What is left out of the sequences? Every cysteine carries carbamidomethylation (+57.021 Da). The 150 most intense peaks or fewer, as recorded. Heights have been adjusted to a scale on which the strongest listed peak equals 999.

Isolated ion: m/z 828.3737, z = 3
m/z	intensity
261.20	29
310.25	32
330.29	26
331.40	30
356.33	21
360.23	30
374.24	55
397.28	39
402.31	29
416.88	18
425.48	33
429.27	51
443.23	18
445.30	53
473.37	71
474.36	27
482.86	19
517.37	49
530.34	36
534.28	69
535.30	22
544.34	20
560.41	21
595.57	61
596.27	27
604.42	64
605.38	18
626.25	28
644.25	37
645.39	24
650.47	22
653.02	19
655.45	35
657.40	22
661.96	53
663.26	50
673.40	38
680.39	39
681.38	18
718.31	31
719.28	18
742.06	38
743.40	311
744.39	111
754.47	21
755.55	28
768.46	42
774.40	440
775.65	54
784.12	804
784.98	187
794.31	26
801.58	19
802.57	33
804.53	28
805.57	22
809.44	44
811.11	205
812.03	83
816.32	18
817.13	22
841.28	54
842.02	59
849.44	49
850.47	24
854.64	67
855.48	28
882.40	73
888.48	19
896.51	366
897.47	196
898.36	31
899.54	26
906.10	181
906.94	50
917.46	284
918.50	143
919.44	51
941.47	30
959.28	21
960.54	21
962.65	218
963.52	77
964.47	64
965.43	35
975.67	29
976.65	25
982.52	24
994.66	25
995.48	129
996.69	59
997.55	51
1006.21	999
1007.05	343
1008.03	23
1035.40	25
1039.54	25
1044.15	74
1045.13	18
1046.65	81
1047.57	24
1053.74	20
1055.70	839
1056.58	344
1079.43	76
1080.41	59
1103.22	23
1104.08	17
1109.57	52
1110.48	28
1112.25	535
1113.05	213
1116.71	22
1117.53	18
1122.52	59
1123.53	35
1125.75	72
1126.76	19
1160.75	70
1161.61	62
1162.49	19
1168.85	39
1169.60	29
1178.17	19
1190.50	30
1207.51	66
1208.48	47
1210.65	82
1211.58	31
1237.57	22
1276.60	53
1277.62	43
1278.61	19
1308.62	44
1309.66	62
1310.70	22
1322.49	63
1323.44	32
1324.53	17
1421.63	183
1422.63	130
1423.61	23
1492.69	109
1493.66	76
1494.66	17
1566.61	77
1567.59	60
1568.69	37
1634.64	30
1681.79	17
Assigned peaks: y3 +YSK at 397.28 | y4 +H at 534.28 | y5 +E at 663.26 | y6 +W at 849.44 | y8 +DD at 1079.43 | y9 +Q at 1207.51 | y10 +D at 1322.49 | y12 +PF at 1566.61 | y12++ at 784.12 | y14++ +ED at 906.10 | y15++ +I at 962.65 | y16++ +S at 1006.21 | y17++ +V at 1055.70 | y18++ +I at 1112.25 | b2 +YP at 261.20 | b3 +I at 374.24 | b4 +V at 473.37 | b5 +S at 560.41 | b6 +I at 673.40 | b7 +E at 802.57 | b8 +D at 917.46 | b11 +PFD at 1276.60 | b14 +QDD at 1634.64 | y17-H2O++ at 1046.65 | y19+++ or a7 at 774.40 | b4 iso1 at 474.36 | y4 iso1 at 535.30 | y6 iso1 at 850.47 | b8 iso1 at 918.50 | y8 iso1 at 1080.41 | y9 iso1 at 1208.48 | b11 iso1 at 1277.62 | y10 iso1 at 1323.44 | y12 iso1 at 1567.59
Peptide: YPIVSIEDPFDQDDWEHYSK
Estimated confidence: 99%
Runners-up: -
Mods: none | Elemental formula: C114H155N25O38 | Theoretical neutral mass: 2482.0965 Da | Matched intensity: 47% | From protein: phosphopyruvate hydratase (KP509_31G055000, A0A8T2QYW8) | Location: 297-316 | Organism: Ceratopteris richardii | Stretches of unproven order: Y1-P2, P9-F10, Y18-K20

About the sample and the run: The sample material stems from Ceratopteris richardii. Recorded for this sample: run type: fraction series; material: frond extract; extract: native extract, size exclusion chromatography. Proteins were subjected to digestion with trypsin. For these measurements the instrument was Orbitrap Fusion. Fragment m/z values are accurate only to about 0.5.